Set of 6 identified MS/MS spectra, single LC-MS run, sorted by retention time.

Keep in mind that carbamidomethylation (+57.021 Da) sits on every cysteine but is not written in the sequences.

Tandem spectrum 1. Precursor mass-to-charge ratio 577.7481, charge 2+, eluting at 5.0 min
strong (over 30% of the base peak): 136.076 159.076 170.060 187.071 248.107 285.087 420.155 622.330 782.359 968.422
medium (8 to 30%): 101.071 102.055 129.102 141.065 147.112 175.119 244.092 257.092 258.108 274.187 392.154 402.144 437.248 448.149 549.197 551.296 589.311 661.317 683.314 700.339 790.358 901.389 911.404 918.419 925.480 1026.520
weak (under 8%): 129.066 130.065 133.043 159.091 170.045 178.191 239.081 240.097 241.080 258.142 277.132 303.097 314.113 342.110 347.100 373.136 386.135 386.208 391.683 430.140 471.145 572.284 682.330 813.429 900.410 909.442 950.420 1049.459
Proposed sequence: DAGECANYVR
Assignment confidence: 99%
Fragment annotation: y1 175.119, y2 274.187, y3 437.248, y4 551.296, y5 622.330, y6 782.359, y6 2+ 391.683, y7 911.404, y8 968.422, b2 187.071, b3 244.092, b4 373.136, y8-H2O 950.420, a2 159.076, internal-AG-CO 101.071, internal-AG 129.066, internal-AGE-H2O 240.097, internal-AGE 258.108, internal-GEC 347.100, immonium E 102.055, immonium C(cam) 133.043, immonium Y 136.076

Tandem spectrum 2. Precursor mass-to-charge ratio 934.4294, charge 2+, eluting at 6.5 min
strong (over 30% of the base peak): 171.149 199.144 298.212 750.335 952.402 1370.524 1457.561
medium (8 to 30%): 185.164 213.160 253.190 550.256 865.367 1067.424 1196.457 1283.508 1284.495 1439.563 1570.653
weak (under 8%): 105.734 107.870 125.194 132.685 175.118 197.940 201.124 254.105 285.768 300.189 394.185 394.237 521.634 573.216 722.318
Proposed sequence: VVVISSSEDSDAENSSSR
Assignment confidence: 99%
Fragment annotation: y1 175.118, y5 550.256, y7 750.335, y8 865.367, y9 952.402, y10 1067.424, y11 1196.457, y12 1283.508, y13 1370.524, y14 1457.561, y15 1570.653, b2 199.144, b3 298.212, y14-H2O 1439.563, a2 171.149, internal-VI-CO 185.164, internal-IS 201.124, internal-VI 213.160, internal-VIS 300.189

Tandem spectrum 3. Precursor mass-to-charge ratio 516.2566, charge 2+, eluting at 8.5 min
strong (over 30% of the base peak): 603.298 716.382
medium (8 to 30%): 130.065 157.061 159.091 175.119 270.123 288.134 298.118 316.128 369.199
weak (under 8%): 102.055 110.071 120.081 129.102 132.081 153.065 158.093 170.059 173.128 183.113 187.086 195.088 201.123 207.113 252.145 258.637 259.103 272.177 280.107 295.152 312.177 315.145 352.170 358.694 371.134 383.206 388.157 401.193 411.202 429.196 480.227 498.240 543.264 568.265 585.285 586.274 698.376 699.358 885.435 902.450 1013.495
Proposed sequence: EWLSFGHR
Assignment confidence: 85%
Other contenders: EWISFGHR, 10%
Mass alone cannot separate the I and L versions.
Fragment annotation for the leading candidate: y1 175.119, y2 312.177, y3 369.199, y4 2+ 258.637, y5 603.298, y6 716.382, y6 2+ 358.694, b2 316.128, b7 2+ 429.196, y1-NH3 158.093, y2-NH3 295.152, y3-NH3 352.170, y5-H2O 585.285, y5-NH3 586.274, y6-H2O 698.376, y6-NH3 699.358, y7-NH3 885.435, b2-H2O 298.118, b3-H2O 411.202, a1 102.055, a2 288.134, internal-LS-CO 173.128, internal-LS-H2O 183.113, internal-GH 195.088, internal-LS 201.123, immonium H 110.071, immonium F 120.081, immonium W 159.091

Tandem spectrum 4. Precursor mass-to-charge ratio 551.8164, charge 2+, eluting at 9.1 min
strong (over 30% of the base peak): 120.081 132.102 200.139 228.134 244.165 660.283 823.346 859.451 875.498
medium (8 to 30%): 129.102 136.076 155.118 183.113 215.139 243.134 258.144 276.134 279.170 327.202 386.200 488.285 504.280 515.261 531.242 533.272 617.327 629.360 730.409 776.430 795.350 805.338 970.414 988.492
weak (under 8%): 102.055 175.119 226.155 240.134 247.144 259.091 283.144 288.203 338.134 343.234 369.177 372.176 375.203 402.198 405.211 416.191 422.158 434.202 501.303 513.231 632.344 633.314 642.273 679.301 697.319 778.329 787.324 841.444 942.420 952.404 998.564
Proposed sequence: NIVFQSAVPK
Assignment confidence: 99%
Fragment annotation: y2 244.165, y3 343.234, y5 501.303, y6 629.360, y7 776.430, y8 875.498, b2 228.134, b3 327.202, y1-H2O 129.102, y2-H2O 226.155, a2 200.139, internal-SAV-H2O 240.134, internal-VF 247.144, internal-SAV 258.144, internal-FQ 276.134, internal-VFQ 375.203, internal-QSAV 386.200, internal-FQSA 434.202, internal-IVFQ 488.285, immonium F 120.081

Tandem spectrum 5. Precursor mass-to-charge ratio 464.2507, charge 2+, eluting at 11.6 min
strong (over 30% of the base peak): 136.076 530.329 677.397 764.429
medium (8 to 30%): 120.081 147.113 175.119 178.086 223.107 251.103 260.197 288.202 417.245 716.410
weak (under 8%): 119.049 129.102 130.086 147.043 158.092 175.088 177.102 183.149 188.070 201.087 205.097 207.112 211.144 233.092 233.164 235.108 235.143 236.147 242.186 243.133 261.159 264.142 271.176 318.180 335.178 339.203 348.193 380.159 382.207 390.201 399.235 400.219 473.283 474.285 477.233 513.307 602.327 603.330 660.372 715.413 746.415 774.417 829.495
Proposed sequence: YSFLELR
Assignment confidence: 99%
Fragment annotation: y1 175.119, y2 288.202, y3 417.245, y4 530.329, y5 677.397, y5 2+ 339.203, y6 764.429, b2 251.103, y1-NH3 158.092, y2-NH3 271.176, y3-H2O 399.235, y3-NH3 400.219, y4-NH3 513.307, y5-NH3 660.372, y6-H2O 746.415, b2-H2O 233.092, b3-H2O 380.159, a2 223.107, internal-SF-CO 207.112, internal-FL-CO 233.164, internal-SF 235.108, internal-LE 243.133, internal-FL 261.159, internal-SFL 348.193, internal-FLE 390.201, internal-SFLE 477.233, immonium F 120.081, immonium Y 136.076

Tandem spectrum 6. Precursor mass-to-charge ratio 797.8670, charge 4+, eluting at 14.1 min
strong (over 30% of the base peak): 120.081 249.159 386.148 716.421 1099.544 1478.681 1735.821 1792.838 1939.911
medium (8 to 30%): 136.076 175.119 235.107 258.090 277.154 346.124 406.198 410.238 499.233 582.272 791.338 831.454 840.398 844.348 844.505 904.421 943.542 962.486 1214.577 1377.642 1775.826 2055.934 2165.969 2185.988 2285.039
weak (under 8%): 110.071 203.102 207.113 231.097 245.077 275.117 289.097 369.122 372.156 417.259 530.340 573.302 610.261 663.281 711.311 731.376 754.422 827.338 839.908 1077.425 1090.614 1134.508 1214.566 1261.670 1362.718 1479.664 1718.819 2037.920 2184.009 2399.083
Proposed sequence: YIEPCQLTEDFGGSLTYDHMDWLNKR
Assignment confidence: 99%
Fragment annotation: y1 175.119, y3 417.259, y4 530.340, y5 716.421, y6 831.454, y7 962.486, y8 1099.544, y9 1214.577, y10 1377.642, y11 1478.681, y13 2+ 839.908, y14 1735.821, y15 1792.838, y16 1939.911, y19 2285.039, b2 277.154, b3 406.198, b5 663.281, b6 791.338, b7 904.421, b9 1134.508, y15-NH3 1775.826, y17-NH3 2037.920, y18-H2O 2165.969, a2 249.159, internal-TE-CO 203.102, internal-TE 231.097, internal-ED 245.077, internal-PC 258.090, internal-CQ 289.097, internal-TED 346.124, internal-PCQ 386.148, internal-PCQL 499.233, immonium H 110.071, immonium F 120.081, immonium Y 136.076

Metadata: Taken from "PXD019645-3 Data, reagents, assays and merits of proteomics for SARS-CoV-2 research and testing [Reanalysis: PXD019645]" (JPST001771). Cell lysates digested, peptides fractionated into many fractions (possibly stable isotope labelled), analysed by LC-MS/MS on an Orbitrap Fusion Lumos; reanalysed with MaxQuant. Sample conditions: material: cells. Digestion was done with trypsin. Instrument = Orbitrap Fusion Lumos.